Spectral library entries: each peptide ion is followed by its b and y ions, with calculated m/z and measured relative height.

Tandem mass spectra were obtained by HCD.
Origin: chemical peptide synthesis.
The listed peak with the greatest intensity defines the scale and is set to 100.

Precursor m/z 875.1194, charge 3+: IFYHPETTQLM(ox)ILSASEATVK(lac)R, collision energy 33
175.119 = 41 = y1 | 261.160 = 13 = b2
375.235 = 13 = y2 | 424.223 = 5 = b3
474.303 = 6 = y3 | 559.269 = 25 = b9(2+)
561.282 = 11 = b4 | 575.351 = 24 = y4
615.811 = 17 = b10(2+) | 646.388 = 29 = y5
689.329 = 13 = b11(2+) | 775.431 = 24 = y6
862.463 = 53 = y7 | 881.448 = 9 = b15(2+)
933.500 = 35 = y8 | 1020.532 = 100 = y9
1117.531 = 47 = b9 | 1133.616 = 35 = y10
1230.615 = 26 = b10 | 1246.700 = 14 = y11
1377.651 = 20 = b11 | 1393.736 = 10 = y12
1490.735 = 10 = b12

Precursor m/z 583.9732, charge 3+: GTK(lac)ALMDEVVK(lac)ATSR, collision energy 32
159.076 = 4 = b2 | 175.119 = 16 = y1
180.100 = 1 = b3(2+) | 217.622 = 1 = y4(2+)
262.151 = 21 = y2 | 272.160 = 10 = b5(2+)
317.680 = 20 = y5(2+) | 337.681 = 1 = b6(2+)
359.193 = 14 = b3 | 363.199 = 34 = y3
367.214 = 26 = y6(2+) | 395.194 = 3 = b7(2+)
416.748 = 3 = y7(2+) | 430.230 = 19 = b4
434.236 = 83 = y4 | 459.715 = 1 = b8(2+)
481.269 = 1 = y8(2+) | 538.783 = 1 = y9(2+)
543.314 = 21 = b5 | 558.784 = 1 = b10(2+)
604.303 = 1 = y10(2+) | 634.352 = 100 = y5
658.842 = 1 = b11(2+) | 660.845 = 1 = y11(2+)
674.354 = 9 = b6 | 694.361 = 1 = b12(2+)
696.364 = 1 = y12(2+) | 733.420 = 92 = y6
744.884 = 1 = b13(2+) | 789.381 = 9 = b7
796.422 = 1 = y13(2+) | 832.489 = 13 = y7
918.424 = 13 = b8 | 961.531 = 4 = y8
1017.492 = 8 = b9 | 1076.558 = 5 = y9
1116.561 = 3 = b10 | 1207.599 = 1 = y10
1320.683 = 1 = y11 | 1391.720 = 1 = y12

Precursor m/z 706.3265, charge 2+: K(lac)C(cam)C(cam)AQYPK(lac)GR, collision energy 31
175.119 = 64 = y1 | 232.140 = 11 = y2
432.257 = 9 = y3 | 529.309 = 100 = y4
692.373 = 15 = y5 | 820.431 = 33 = y6
891.468 = 33 = y7 | 1211.530 = 2 = y9
1237.534 = 1 = b9

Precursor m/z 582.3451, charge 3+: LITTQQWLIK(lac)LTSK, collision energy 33
147.113 = 12 = y1 | 227.175 = 32 = b2
234.145 = 17 = y2 | 328.223 = 10 = b3
335.193 = 40 = y3 | 381.242 = 9 = y6(2+)
437.784 = 5 = y7(2+) | 448.277 = 39 = y4
557.329 = 7 = b5 | 648.393 = 78 = y5
685.388 = 22 = b6 | 761.477 = 100 = y6
871.467 = 11 = b7 | 874.561 = 59 = y7
984.551 = 7 = b8 | 1060.640 = 24 = y8
1188.699 = 12 = y9

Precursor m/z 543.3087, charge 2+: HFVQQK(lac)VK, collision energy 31
147.113 = 39 = y1 | 246.181 = 25 = y2
285.135 = 100 = b2 | 384.203 = 18 = b3
420.722 = 38 = b6(2+) | 446.297 = 16 = y3
470.256 = 1 = b7(2+) | 474.779 = 4 = y7(2+)
512.262 = 13 = b4 | 574.356 = 16 = y4
640.320 = 24 = b5 | 702.414 = 39 = y5
801.483 = 89 = y6 | 840.436 = 25 = b6
939.505 = 7 = b7 | 948.551 = 84 = y7